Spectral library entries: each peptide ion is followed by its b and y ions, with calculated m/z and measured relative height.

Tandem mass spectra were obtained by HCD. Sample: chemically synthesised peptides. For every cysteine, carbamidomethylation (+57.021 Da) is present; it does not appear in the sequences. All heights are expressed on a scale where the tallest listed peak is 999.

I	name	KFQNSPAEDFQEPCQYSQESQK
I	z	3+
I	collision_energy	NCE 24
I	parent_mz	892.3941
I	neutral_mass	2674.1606
• 147.11(30) (y1)
• 275.17(20) (y2)
• 362.20(80) (y3)
• 404.23(20) (b3)
• 491.25(50) (y4)
• 509.24(40) (b9^2)
• 518.27(10) (b4)
• 579.25(10) (y9^2)
• 582.77(50) (b10^2)
• 605.30(90) (b5)
• 627.77(999) (y10^2)
• 646.80(60) (b11^2)
• 692.30(40) (y11^2)
• 706.34(160) (y6)
• 711.32(170) (b12^2)
• 773.39(50) (b7)
• 829.86(20) (y13^2)
• 869.40(140) (y7)
• 902.44(90) (b8)
• 985.42(40) (b16^2)
• 997.46(70) (y8)
• 1017.46(190) (b9)
• 1035.94(40) (y17^2)
• 1157.49(80) (y9)
• 1164.53(110) (b10)
• 1254.54(739) (y10)
• 1292.59(90) (b11)
• 1383.58(100) (y11)
• 1421.63(330) (b12)
• 1511.64(20) (y12)

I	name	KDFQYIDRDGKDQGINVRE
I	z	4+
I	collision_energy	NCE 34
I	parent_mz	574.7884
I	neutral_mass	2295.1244
• 148.06(108) (y1)
• 244.13(144) (b2)
• 304.16(132) (y2)
• 315.68(24) (y5^2)
• 403.23(193) (y3)
• 408.22(60) (y7^2)
• 462.91(108) (y12^3)
• 494.57(60) (b12^3)
• 501.25(48) (y13^3)
• 517.27(999) (y4)
• 519.26(84) (b4)
• 529.78(24) (y9^2)
• 533.77(36) (b8^2)
• 537.26(48) (b13^3)
• 538.94(36) (y14^3)
• 556.27(24) (b14^3)
• 558.29(108) (y10^2)
• 591.28(36) (b9^2)
• 593.30(132) (y15^3)
• 593.96(60) (b15^3)
• 615.81(24) (y11^2)
• 619.79(96) (b10^2)
• 635.99(84) (y16^3)
• 682.32(84) (b5)
• 683.84(60) (b11^2)
• 685.01(181) (y17^3)
• 687.38(542) (y6)
• 693.86(96) (y12^2)
• 723.35(337) (y18^3)
• 741.35(72) (b12^2)
• 751.37(120) (y13^2)
• 807.91(205) (y14^2)
• 815.44(156) (y7)
• 833.89(36) (b14^2)
• 889.45(373) (y15^2)
• 890.44(181) (b15^2)
• 910.43(12) (b7)
• 930.46(84) (y8)
• 953.47(108) (y16^2)

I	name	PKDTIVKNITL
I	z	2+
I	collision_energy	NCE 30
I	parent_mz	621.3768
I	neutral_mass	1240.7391
• 132.10(140) (y1)
• 226.15(769) (b2)
• 233.15(729) (y2)
• 341.18(300) (b3)
• 346.23(30) (y3)
• 391.74(40) (b7^2)
• 442.23(270) (b4)
• 448.76(240) (b8^2)
• 460.28(30) (y4)
• 505.31(569) (b9^2)
• 555.31(350) (b5)
• 555.83(999) (b10^2)
• 572.85(430) (y10^2)
• 588.37(370) (y5)
• 654.38(559) (b6)
• 687.44(340) (y6)
• 782.48(140) (b7)
• 800.52(100) (y7)
• 896.52(130) (b8)
• 901.57(160) (y8)
• 1009.60(290) (b9)
• 1016.60(450) (y9)
• 1110.65(30) (b10)
• 1144.69(70) (y10)

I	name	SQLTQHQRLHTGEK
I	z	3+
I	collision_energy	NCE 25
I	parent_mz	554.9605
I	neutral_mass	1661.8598
• 147.11(30) (y1)
• 216.10(360) (b2)
• 329.18(50) (b3)
• 420.74(10) (y7^2)
• 484.77(30) (y8^2)
• 546.80(20) (b9^2)
• 553.30(70) (y9^2)
• 617.33(70) (y10^2)
• 667.85(410) (y11^2)
• 694.36(10) (b12^2)
• 695.35(10) (b6)
• 724.39(999) (y12^2)
• 758.88(100) (b13^2)
• 788.42(10) (y13^2)

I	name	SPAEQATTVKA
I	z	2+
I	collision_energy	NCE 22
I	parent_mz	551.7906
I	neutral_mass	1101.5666
• 185.09(480) (b2)
• 218.15(889) (y2)
• 256.13(400) (b3)
• 317.22(140) (y3)
• 385.17(450) (b4)
• 418.27(260) (y4)
• 459.75(360) (y9^2)
• 507.27(460) (b10^2)
• 508.27(999) (y10^2)
• 513.23(270) (b5)
• 519.31(300) (y5)
• 584.27(260) (b6)
• 590.35(480) (y6)
• 685.32(220) (b7)
• 718.41(589) (y7)
• 786.36(200) (b8)
• 847.45(549) (y8)
• 885.43(809) (b9)
• 918.49(929) (y9)

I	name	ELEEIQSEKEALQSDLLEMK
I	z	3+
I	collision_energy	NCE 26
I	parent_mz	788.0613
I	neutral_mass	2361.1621
• 147.11(214) (y1)
• 243.13(357) (b2)
• 278.15(214) (y2)
• 372.18(143) (b3)
• 407.20(71) (y3)
• 501.22(285) (b4)
• 520.28(71) (y4)
• 608.29(143) (b10^2)
• 614.30(143) (b5)
• 633.36(143) (y5)
• 702.87(143) (y12^2)
• 748.39(214) (y6)
• 767.40(285) (y13^2)
• 810.91(642) (y14^2)
• 835.42(999) (y7)
• 874.94(856) (y15^2)
• 931.48(571) (y16^2)
• 963.48(642) (y8)
• 996.00(500) (y17^2)
• 1060.53(856) (y18^2)
• 1076.57(285) (y9)
• 1286.61(143) (b11)

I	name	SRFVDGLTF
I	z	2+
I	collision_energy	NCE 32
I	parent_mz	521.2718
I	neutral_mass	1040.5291
• 166.09(819) (y1)
• 244.14(40) (b2)
• 267.13(569) (y2)
• 391.21(30) (b3)
• 438.73(160) (b8^2)
• 490.28(60) (b4)
• 605.30(360) (b5)
• 662.33(539) (b6)
• 775.41(999) (b7)
• 876.46(380) (b8)

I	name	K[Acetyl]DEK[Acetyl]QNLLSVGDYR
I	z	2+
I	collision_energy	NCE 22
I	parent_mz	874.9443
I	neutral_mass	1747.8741
• 175.12(60) (y1)
• 286.14(100) (b2)
• 338.18(300) (y2)
• 415.18(100) (b3)
• 453.21(60) (y3)
• 510.23(869) (y4)
• 585.29(180) (b4)
• 609.30(270) (y5)
• 696.33(999) (y6)
• 713.35(160) (b5)
• 732.38(60) (y12^2)
• 809.42(450) (y7)
• 827.39(100) (b6)
• 922.50(170) (y8)
• 940.47(260) (b7)
• 1036.54(450) (y9)
• 1053.56(470) (b8)
• 1140.59(110) (b9)
• 1164.60(240) (y10)
• 1239.66(170) (b10)
• 1296.68(20) (b11)
• 1334.71(80) (y11)
• 1411.71(100) (b12)
• 1463.75(70) (y12)
• 1574.77(10) (b13)
• 1578.78(20) (y13)